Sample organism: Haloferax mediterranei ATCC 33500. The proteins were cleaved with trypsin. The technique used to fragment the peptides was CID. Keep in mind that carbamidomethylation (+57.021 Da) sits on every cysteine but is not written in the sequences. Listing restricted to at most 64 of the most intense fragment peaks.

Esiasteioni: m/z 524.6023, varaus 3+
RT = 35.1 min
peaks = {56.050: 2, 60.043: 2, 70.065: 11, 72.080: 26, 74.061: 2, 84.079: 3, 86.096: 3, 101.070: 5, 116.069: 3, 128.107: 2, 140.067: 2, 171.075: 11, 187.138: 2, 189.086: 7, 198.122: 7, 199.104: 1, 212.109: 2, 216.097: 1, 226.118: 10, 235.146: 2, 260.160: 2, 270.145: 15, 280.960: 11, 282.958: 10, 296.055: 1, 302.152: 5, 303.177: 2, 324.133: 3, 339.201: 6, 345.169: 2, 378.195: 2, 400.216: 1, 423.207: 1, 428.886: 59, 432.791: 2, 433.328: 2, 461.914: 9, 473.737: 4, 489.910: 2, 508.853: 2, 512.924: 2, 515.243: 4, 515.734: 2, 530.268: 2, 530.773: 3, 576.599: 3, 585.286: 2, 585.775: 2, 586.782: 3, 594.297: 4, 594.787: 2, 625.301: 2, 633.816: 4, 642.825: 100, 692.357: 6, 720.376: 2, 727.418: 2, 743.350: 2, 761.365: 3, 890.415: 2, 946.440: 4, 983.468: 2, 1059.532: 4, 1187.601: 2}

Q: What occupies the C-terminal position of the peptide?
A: Arginine, R.

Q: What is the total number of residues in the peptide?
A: The peptide is 14 residues long.

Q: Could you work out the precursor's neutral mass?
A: (m/z − 1.00728) × 3 = 1570.785 Da.

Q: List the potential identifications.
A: STVPQLGQTGYHQR - confident, 99%

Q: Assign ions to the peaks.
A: y(2) = 303.177, y(4)^2 = 302.152, y(6) = 761.365, y(8) = 946.440, y(9) = 1059.532, y(9)^2 = 530.268, y(10) = 1187.601, y(10)^2 = 594.297, y(11)^2 = 642.825, y(11)^3 = 428.886, y(12)^2 = 692.357, b(2) = 189.086, y(3)-NH3 = 423.207, y(3)-NH3^2 = 212.109, y(6)-H2O = 743.350, y(10)-H2O^2 = 585.286, y(11)-H2O^2 = 633.816, b(2)-H2O = 171.075, b(3)-H2O = 270.145, a(3) = 260.160, int(PQ-CO) = 198.122, int(PQ) = 226.118, int(PQL) = 339.201, int(LGQT) = 400.216, S immonium = 60.043, P immonium = 70.065, V immonium = 72.080, T immonium = 74.061, L/I immonium = 86.096, Q immonium = 101.070